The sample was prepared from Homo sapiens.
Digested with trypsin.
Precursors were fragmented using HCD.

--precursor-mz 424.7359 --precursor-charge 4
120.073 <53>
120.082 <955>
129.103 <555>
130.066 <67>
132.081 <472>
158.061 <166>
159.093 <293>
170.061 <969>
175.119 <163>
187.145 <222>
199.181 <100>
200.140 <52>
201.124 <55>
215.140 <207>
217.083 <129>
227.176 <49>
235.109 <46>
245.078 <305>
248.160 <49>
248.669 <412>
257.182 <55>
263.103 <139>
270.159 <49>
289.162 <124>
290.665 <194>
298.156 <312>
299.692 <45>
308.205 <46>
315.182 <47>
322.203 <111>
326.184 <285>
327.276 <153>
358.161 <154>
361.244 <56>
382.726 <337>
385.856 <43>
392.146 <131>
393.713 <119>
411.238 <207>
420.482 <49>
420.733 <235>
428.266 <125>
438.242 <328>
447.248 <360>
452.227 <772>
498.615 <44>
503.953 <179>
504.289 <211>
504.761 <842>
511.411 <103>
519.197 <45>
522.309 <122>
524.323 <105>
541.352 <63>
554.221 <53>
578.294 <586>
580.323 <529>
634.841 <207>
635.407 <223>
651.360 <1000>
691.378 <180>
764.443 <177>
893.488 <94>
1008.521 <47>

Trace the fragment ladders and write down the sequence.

The precursor ion at m/z 424.7359 carries charge 4+, so its neutral mass is 1694.914 Da.

y series, C-terminal residue first, counted from water plus a proton (19.018):
y1 175.119: +156.101 = R
y2 289.162: +114.043 = N
y3 452.227: +163.065 = Y
y4 580.323: +128.096 = K
y5 651.360: +71.037 = A
y6 764.443: +113.083 = L/I
y7 893.488: +129.045 = E
y8 1008.521: +115.033 = D
What remains between the final y ion and the whole peptide (MH+)? 687.40 = a gap of unknown composition

b series, N-terminal end first, starting from the mass of a proton (1.007):
b2 315.182: +314.175 = a mass that would fit K + W
b3 428.266: +113.084 = L/I
b4 541.352: +113.086 = L/I

Across the two ladders, b 541.352 to the complement of y 1008.521: 147.06 = F

That gives (314.175 Da)LLFDELAKYNR; these steps do not settle the rest. L = Leu or Ile.

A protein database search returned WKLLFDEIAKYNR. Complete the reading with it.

WK weighs 314.174, for the gap of 314.175.
Total: 1694.914 Da calculated, 1694.914 Da from the precursor.

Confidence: 0.99
Fragment matches: F immonium (120.082); W immonium (159.093); y1 (175.119); int LL-CO (199.181); int AK (200.140); int DE-CO (217.083); int LL (227.176); int FD-CO (235.109); int DE (245.078); int FD (263.103); y2 (289.162); y4 2+ (290.665); b2-NH3 (298.156); b2 (315.182); y5 2+ (326.184); int DEI (358.161); y6 2+ (382.726); int FDE (392.146); b6-NH3 2+ (393.713); b3-NH3 (411.238); precursor-NH3 4+ (420.482); b3 (428.266); y7-H2O 2+ (438.242); y7 2+ (447.248); y3 (452.227); y12 3+ (503.953); y12 3+ iso1 (504.289); y8 2+ (504.761); b4-NH3 (524.323); b4 (541.352); y9 2+ (578.294); y4 (580.323); y10 2+ (634.841); y5 (651.360); y11 2+ (691.378); y6 (764.443); y7 (893.488); y8 (1008.521)